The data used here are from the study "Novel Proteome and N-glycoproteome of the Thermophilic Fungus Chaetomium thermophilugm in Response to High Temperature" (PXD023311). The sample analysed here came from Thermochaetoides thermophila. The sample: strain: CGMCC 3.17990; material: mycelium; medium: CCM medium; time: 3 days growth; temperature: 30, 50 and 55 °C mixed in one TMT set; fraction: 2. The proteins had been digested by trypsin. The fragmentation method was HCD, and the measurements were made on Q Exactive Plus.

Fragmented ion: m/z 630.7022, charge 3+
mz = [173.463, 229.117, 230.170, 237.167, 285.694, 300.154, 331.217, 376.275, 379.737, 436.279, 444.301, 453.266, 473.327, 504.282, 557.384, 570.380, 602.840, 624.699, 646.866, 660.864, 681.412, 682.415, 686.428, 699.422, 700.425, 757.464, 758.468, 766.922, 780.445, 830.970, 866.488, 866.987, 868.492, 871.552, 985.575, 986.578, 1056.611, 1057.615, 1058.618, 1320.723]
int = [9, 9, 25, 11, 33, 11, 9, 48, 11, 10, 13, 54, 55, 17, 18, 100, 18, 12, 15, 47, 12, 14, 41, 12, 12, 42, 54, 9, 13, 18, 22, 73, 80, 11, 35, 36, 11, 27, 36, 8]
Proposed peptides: unassigned